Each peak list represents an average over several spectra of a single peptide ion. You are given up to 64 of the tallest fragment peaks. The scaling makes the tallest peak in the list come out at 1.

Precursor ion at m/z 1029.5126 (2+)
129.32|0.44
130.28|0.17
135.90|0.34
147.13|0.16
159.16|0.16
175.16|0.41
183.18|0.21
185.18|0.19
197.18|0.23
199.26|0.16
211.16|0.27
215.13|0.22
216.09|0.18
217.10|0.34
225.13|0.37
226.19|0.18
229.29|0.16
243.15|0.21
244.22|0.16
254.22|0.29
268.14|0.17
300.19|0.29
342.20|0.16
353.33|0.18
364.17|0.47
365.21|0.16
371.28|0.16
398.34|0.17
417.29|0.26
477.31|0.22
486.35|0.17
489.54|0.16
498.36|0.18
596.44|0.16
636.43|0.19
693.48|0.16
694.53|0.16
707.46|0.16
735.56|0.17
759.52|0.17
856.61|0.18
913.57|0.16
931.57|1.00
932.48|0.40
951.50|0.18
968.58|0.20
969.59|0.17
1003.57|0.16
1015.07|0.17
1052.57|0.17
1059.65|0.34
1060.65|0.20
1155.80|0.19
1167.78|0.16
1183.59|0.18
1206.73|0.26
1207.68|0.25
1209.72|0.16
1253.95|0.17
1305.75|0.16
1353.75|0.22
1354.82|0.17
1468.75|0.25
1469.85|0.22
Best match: SEFLLDFFKPNTSDLER
Confidence: near certain
Modified residues: none
Chemical formula: C94H140N22O30
Explained intensity: 34%
Backbone bonds with an ion: 9 of 16
Residues the ladder does not order: S1-E2, P10-D14, L15-E16
Peak labels:
129.32|0.44 = ?
130.28|0.17 = ?
135.90|0.34 = ?
147.13|0.16 = ?
159.16|0.16 = ?
175.16|0.41 = y1
183.18|0.21 = ?
185.18|0.19 = ?
197.18|0.23 = ?
199.26|0.16 = ?
211.16|0.27 = ?
215.13|0.22 = ?
216.09|0.18 = ?
217.10|0.34 = b2
225.13|0.37 = ?
226.19|0.18 = ?
229.29|0.16 = ?
243.15|0.21 = ?
244.22|0.16 = ?
254.22|0.29 = ?
268.14|0.17 = ?
300.19|0.29 = ?
342.20|0.16 = ?
353.33|0.18 = ?
364.17|0.47 = b3
365.21|0.16 = b3 isotope
371.28|0.16 = ?
398.34|0.17 = ?
417.29|0.26 = y3
477.31|0.22 = b4
486.35|0.17 = ?
489.54|0.16 = ?
498.36|0.18 = ?
596.44|0.16 = ?
636.43|0.19 = ?
693.48|0.16 = ?
694.53|0.16 = ?
707.46|0.16 = ?
735.56|0.17 = ?
759.52|0.17 = ?
856.61|0.18 = ?
913.57|0.16 = ?
931.57|1.00 = y8
932.48|0.40 = y8 isotope
951.50|0.18 = ?
968.58|0.20 = ?
969.59|0.17 = ?
1003.57|0.16 = ?
1015.07|0.17 = ?
1052.57|0.17 = ?
1059.65|0.34 = y9
1060.65|0.20 = y9 isotope
1155.80|0.19 = ?
1167.78|0.16 = ?
1183.59|0.18 = ?
1206.73|0.26 = y10 or b10-H2O
1207.68|0.25 = ?
1209.72|0.16 = ?
1253.95|0.17 = ?
1305.75|0.16 = ?
1353.75|0.22 = y11
1354.82|0.17 = y11 isotope
1468.75|0.25 = y12
1469.85|0.22 = y12 isotope

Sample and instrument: The sample originates from Zea mays. Peptides were fragmented with HCD. Expect fragment mass errors of up to 0.5 m/z.